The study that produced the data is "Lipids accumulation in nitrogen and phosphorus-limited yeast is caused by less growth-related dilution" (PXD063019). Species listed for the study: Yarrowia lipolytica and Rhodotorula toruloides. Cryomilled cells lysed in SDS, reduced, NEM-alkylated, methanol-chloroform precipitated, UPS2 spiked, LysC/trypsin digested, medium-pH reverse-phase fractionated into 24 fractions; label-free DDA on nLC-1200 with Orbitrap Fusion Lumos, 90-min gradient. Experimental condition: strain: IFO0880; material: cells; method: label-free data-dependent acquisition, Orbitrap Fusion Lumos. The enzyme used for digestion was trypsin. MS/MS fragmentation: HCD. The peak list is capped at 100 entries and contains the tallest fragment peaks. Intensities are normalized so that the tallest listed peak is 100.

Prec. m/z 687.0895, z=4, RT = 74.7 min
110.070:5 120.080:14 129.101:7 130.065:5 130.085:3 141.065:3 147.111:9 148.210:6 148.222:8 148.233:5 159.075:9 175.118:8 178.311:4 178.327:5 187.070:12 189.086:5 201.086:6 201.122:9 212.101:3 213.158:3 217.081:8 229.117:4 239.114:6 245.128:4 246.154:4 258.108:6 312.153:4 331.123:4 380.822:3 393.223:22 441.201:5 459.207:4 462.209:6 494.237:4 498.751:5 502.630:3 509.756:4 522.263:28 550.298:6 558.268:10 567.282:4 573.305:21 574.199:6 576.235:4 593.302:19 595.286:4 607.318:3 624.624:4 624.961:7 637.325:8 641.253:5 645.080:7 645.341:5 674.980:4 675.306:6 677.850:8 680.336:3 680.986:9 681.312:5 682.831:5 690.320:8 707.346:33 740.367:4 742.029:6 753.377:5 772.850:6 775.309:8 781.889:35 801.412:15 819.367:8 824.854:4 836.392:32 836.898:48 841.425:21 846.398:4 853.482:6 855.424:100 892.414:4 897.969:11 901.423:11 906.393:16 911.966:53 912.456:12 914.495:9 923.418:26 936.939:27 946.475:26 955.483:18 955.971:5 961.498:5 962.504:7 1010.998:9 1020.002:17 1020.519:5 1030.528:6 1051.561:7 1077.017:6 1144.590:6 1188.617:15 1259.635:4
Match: VALEHGVTMIHPGYGFLSENAEFAR
Confidence in the match: 99%
Other contenders: none
PTMs: none | Calculated mass: 2744.3381 Da | Cleavages seen: 15 of 24 | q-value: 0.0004
What each peak is: y_1 +R 175.12 | y_2 +A 246.15 | y_3 +F 393.22 | y_4 +E 522.26 | y_5 +A 593.30 | y_6 +N 707.35 | y_7 +E 836.39 | y_8 +S 923.42 | y_8++ 462.21 | b_5 550.30 | b_6 +G 607.32 | b_10 1051.56 | b_11 +H 1188.62 | b_14++ +PGY 753.38 | b_15++ +G 781.89 | b_16++ +F 855.42 | b_17++ +L 911.97 | b_18++ +S 955.48 | b_18+++ 637.33 | b_19++ +E 1020.00 | b_19+++ 680.34 | b_20++ +N 1077.02 | b_21+++ +A 742.03 | y_6-NH3 690.32 | y_7-NH3 819.37 | y_8-NH3 906.39 | y_9-H2O++ 509.76 | b_18-H2O++ 946.48 | b_19-H2O++ 1011.00 | prec-NH3++++ 682.83 | int(SE-CO) 189.09 | int(AE) 201.09 | int(VT) 201.12 | int(SE) 217.08 | int(SEN) 331.12 | imm H 110.07 | imm F 120.08